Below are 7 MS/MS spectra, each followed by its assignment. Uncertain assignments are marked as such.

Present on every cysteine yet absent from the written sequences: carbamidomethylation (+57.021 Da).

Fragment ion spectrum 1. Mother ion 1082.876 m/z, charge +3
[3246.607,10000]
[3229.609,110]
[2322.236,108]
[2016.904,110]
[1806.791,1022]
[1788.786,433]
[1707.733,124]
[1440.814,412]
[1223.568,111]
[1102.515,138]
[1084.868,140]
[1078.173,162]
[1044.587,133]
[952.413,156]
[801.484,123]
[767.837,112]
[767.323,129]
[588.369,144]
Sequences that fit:
1) PTSCHGWVLGEHGDSSVPIWSGVNVAGVTLK: good, 90%
Annotated peaks: y6+ = 588.369, b14++ = 767.323, y8+ = 801.484, b18++ = 952.413, y11+ = 1044.587, b23++ = 1223.568, y14+ = 1440.814, b16+ = 1707.733, b17-H2O+ = 1788.786, b17+ = 1806.791, b19+ = 2016.904, y23+ = 2322.236

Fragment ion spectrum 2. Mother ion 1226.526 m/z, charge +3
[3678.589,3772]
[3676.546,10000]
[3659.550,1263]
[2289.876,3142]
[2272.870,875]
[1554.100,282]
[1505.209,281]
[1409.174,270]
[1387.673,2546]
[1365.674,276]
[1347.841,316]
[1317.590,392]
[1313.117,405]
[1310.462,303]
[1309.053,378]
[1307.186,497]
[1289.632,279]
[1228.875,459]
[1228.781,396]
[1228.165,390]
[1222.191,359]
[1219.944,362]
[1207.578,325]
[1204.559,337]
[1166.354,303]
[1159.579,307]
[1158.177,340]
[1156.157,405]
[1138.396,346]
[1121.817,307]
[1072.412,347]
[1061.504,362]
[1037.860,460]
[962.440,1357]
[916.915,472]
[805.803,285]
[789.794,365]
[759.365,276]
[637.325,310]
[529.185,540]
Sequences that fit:
1) DNSPDQDQHQSDNESFSETQPTQVQDDLAESGK isolated at M+1: tentative, 60%
Annotated peaks: b5+ = 529.185, b14++ = 805.803, y17++ = 916.915, y9+ = 962.440, y10+ = 1061.504, b19-H2O++ = 1072.412, y13+ = 1387.673, b20-NH3+ = 2272.870, b20+ = 2289.876, precursor+ = 3676.546

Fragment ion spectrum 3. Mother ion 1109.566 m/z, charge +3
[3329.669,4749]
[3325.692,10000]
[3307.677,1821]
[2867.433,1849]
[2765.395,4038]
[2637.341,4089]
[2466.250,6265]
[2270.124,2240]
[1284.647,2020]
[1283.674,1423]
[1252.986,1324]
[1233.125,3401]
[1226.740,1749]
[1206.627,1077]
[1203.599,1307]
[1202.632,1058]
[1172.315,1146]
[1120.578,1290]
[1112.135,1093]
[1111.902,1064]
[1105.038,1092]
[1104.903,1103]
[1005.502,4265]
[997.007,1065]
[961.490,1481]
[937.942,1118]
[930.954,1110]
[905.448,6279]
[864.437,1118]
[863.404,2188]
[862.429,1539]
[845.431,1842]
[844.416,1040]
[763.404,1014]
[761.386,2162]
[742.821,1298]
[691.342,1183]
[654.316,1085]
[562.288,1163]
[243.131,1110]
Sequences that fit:
1) LEAFTQATPVPLEFVQQAQSLTPQDYNLR with a sodium ion in place of a proton (+21.982 Da) (unlocalised): tentative, 40%
Annotated peaks: b2+ = 243.131, b5+ = 562.288, b7+ = 761.386, b8-H2O+ = 844.416, b8+ = 862.429, y7+ = 905.448, y10+ = 1206.627, y21++ = 1233.125, y23+ = 2637.341, y24+ = 2765.395

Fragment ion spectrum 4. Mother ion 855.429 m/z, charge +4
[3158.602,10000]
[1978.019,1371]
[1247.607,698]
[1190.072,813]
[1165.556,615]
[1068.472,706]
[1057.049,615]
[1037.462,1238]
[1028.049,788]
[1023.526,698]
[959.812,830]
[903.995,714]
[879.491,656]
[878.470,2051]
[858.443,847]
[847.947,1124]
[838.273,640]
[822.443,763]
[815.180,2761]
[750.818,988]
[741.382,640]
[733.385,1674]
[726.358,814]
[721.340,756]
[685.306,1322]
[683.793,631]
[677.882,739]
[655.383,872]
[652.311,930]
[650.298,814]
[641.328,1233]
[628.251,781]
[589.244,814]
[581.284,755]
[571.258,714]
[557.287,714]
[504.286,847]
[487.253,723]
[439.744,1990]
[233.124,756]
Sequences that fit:
1) YPPSVVESDAADIVFLIDSSDAVKPDGIAHIR plus a sodium ion in place of a proton (+21.982 Da), site not determined: tentative, 40%
Annotated peaks: y8++ = 439.744, y14++ = 733.385, y16++ = 858.443, y8+ = 878.470, y30+ = 3158.602

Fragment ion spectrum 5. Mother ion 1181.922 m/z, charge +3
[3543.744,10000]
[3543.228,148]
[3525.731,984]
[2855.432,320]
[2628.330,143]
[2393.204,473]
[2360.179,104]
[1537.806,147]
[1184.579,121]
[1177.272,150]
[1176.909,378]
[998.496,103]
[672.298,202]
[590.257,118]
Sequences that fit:
1) QQADFVDLSFPTISSTGPN[Deamidated]GAIIHYAPVPETNR: tentative, 40%
2) QQADFVDLSFPTISSTGPNGAIIHYAPVPETN[Deamidated]R: speculative, 15%
Annotated peaks for the leading candidate: b5+ = 590.257, b6-NH3+ = 672.298, y14+ = 1537.806, y23+ = 2393.204, y27+ = 2855.432, precursor+ = 3543.744

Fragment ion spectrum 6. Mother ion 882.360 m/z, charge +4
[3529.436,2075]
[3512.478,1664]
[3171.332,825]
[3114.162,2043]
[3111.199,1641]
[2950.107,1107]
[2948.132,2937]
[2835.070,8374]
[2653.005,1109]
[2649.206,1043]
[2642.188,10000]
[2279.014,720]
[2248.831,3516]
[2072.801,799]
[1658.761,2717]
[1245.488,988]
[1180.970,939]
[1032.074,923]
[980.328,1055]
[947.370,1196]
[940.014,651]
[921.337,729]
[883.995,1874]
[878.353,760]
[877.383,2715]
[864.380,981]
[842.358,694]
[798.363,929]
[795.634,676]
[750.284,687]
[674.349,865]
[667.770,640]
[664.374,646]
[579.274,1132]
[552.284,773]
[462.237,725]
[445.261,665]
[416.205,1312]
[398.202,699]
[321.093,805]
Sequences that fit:
1) TGSGLYLGQCELCECN[Deamidated]GHSDLCHPETGACSR: good, 85%
Annotated peaks: b5-H2O+ = 398.202, int(YLGQ) = 462.237, b6+ = 579.274, b7-H2O+ = 674.349, y15++ = 842.358, y8+ = 877.383, y22+++ = 883.995, y20++ = 1180.970, y21++ = 1245.488, y24+ = 2835.070, y25+ = 2948.132, y26+ = 3111.199

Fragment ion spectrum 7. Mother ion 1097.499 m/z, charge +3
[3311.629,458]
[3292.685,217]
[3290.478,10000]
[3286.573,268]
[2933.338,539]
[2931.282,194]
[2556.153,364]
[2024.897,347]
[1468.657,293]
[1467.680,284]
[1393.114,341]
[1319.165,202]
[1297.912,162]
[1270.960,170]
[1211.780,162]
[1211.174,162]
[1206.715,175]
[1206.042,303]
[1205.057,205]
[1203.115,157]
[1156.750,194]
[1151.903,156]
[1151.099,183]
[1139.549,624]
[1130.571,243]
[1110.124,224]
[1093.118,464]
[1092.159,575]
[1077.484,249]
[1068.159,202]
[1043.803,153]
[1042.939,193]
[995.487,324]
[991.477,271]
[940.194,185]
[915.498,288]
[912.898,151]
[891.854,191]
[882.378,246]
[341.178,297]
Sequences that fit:
1) SGTIFDNFLITNDEAYAEEFGNETWGVTK with a sodium ion in place of a proton (+21.982 Da); the site is not settled: tentative, 40%
Annotated peaks: b4-H2O+ = 341.178, y9+ = 991.477, b9+ = 995.487, y21++ = 1205.057, y24++ = 1393.114, y13+ = 1467.680, y22+ = 2556.153, precursor+ = 3290.478

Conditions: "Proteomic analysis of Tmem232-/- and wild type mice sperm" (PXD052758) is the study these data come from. Organism: Mus musculus. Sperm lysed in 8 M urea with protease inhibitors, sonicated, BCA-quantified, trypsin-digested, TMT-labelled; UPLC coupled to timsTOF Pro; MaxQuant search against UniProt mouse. Enzymatic digestion was performed using trypsin. What were the spectra measured on? timsTOF Pro. Peaks come from MaxQuant's processed lists, in which most multiply charged fragments are given as 1+.